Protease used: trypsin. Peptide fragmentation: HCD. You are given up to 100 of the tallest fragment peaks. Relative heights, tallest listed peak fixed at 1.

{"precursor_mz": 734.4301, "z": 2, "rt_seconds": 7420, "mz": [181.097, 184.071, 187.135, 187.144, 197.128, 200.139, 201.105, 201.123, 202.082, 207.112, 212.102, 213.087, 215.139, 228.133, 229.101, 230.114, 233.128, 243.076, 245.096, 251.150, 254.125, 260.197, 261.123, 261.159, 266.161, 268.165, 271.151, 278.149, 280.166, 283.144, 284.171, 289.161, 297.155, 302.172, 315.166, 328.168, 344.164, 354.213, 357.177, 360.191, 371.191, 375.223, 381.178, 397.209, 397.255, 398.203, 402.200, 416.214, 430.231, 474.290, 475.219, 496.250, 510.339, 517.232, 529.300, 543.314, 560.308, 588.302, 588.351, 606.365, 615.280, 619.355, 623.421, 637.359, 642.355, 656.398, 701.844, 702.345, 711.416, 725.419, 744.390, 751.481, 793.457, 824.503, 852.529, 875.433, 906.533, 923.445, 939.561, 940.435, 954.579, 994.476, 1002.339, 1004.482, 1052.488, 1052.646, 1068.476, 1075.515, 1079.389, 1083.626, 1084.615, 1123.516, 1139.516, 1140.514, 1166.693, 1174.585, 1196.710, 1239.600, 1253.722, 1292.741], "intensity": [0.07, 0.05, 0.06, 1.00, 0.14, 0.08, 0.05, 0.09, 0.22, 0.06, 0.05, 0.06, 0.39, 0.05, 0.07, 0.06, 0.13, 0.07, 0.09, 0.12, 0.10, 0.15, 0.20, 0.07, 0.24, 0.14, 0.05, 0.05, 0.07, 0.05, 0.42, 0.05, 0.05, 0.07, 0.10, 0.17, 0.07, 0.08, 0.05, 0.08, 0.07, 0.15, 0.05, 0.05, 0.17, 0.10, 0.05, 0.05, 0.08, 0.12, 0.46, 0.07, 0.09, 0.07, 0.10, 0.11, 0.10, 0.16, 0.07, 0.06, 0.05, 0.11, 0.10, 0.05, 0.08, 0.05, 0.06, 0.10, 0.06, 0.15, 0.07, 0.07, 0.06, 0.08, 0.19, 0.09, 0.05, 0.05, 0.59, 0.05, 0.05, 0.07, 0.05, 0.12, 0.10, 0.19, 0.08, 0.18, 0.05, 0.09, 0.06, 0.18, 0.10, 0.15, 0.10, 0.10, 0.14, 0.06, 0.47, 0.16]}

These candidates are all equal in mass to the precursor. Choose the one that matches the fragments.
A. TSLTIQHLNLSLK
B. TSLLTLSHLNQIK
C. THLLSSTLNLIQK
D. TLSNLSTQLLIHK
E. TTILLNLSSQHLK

D

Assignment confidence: 0.99
Peak labels: 187.144 a2 | 197.128 b2-18 | 215.139 b2 | 266.161 y2-18 | 284.171 y2 | 297.155 LSN-18 internal | 302.172 b3 | 315.166 LSN internal | 397.255 y3 | 398.203 b4-18 | 402.200 SNLS internal | 416.214 b4 | 430.231 LSTQ internal | 510.339 y4 | 529.300 b5 | 623.421 y5 | 725.419 parent-18(2+) | 751.481 y6 | 852.529 y7 | 939.561 y8 | 1052.646 y9 | 1166.693 y10 | 1253.722 y11